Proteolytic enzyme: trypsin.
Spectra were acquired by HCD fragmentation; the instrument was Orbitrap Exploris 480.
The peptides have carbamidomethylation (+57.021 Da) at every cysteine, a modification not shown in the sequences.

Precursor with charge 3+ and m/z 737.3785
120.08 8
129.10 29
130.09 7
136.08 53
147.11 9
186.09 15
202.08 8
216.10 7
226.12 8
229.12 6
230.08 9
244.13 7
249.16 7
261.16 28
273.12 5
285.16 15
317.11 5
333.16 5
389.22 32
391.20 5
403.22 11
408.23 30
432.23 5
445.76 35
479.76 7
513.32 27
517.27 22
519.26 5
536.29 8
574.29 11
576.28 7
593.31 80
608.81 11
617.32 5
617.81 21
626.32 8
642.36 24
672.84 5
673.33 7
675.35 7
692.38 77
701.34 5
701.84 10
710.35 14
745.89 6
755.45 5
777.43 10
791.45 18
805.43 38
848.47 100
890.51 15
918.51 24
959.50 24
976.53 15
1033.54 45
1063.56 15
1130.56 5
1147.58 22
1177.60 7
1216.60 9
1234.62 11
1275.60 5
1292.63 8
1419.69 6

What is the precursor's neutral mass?
The calculation (m/z − 1.00728) × 3 returns 2209.114 Da.

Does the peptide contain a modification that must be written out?
No, there is none to report.

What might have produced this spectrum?
RKLDEYLDNSQGVVGQFNK (confidence 99%)

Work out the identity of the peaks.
{"848.47": "y8", "593.31": "y5", "692.38": "y6", "136.08": "imm(Y)", "1033.54": "b8", "805.43": "b6", "408.23": "y3", "129.10": "y1-H2O", "261.16": "y2", "513.32": "b4", "642.36": "b5", "918.51": "b7", "959.50": "y9-NH3", "517.27": "b8^2", "1147.58": "b9", "617.81": "b10^2", "791.45": "y7", "1063.56": "y10", "890.51": "a7", "285.16": "int. QGV", "186.09": "int. QG", "976.53": "y9", "710.35": "b12^2", "608.81": "b10-H2O^2", "1234.62": "b10", "403.22": "b6^2", "574.29": "b9^2", "777.43": "a6", "701.84": "b12-NH3^2", "230.08": "int. DN", "147.11": "y1", "1216.60": "b10-H2O", "202.08": "int. NS", "536.29": "y4", "120.08": "imm(F)", "1292.63": "y12", "1177.60": "y11", "216.10": "int. SQ", "673.33": "b11-NH3^2", "130.09": "y1-NH3", "576.28": "y5-NH3", "244.13": "y2-NH3", "675.35": "y6-NH3", "229.12": "int. LD", "1419.69": "b12", "701.34": "b12-H2O^2", "333.16": "int. GQF", "519.26": "y4-NH3", "672.84": "b11-H2O^2", "432.23": "int. VGQF", "391.20": "y3-NH3", "1275.60": "y12-NH3", "273.12": "int. SQG", "317.11": "int. DNS", "1130.56": "b9-NH3"}

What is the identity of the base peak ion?
The peak at m/z 848.47 is the ion y8, which here means the last 8 residues (GVVGQFNK), charge 1+.

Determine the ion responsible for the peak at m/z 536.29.
That's y4 at m/z 536.29, in other words the last 4 residues (QFNK), charge 1+.